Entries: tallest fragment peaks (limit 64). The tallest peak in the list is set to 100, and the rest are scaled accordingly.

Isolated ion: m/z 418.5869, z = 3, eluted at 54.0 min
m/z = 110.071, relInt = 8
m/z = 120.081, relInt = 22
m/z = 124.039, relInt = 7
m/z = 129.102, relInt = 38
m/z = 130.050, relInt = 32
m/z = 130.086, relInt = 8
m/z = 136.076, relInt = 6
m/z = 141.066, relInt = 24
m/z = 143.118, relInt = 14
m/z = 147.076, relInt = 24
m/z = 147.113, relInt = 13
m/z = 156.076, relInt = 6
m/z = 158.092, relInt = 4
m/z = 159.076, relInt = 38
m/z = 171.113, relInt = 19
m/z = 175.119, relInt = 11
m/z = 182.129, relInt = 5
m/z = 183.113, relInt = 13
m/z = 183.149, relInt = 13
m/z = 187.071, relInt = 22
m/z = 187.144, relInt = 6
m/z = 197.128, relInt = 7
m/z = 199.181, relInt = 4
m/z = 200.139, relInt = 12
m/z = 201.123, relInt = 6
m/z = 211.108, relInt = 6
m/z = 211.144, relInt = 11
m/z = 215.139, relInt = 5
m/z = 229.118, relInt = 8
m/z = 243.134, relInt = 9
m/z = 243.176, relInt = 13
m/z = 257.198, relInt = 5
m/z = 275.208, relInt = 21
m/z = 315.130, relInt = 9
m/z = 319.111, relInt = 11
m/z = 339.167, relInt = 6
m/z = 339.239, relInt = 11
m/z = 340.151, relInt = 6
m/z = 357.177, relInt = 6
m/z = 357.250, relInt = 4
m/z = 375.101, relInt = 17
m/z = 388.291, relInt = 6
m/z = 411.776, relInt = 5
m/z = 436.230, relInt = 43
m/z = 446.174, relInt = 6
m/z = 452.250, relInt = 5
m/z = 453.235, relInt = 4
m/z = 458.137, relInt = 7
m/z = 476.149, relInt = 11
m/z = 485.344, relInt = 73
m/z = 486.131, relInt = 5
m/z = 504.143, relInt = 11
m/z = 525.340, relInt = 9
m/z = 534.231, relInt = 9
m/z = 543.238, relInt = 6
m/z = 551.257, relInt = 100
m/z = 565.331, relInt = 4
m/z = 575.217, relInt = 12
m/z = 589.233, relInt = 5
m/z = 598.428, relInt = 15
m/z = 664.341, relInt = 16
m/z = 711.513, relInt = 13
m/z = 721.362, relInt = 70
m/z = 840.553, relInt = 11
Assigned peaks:
ion	m/z
y1	147.113
y2	275.208
y3	388.291
y4	485.344
y4²⁺	243.176
y5	598.428
y6	711.513
y7	840.553
b2	187.071
b3	315.130
b5	543.238
y1-H2O	129.102
y1-NH3	130.086
y2-H2O	257.198
y7-H2O²⁺	411.776
y9-H2O²⁺	525.340
a2	159.076
int EQV-H2O	339.167
int PIK	339.239
int EQV	357.177
Proposed peptide: GEQVELLPIKK, 0.99
Mods: none; Bond coverage: 9 of 10; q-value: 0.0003; Measured neutral mass: 1252.739 Da; Residues the ladder does not order: G1-E2

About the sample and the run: The sample was digested using trypsin. Spectra were acquired by HCD fragmentation; the instrument was Orbitrap Exploris 480.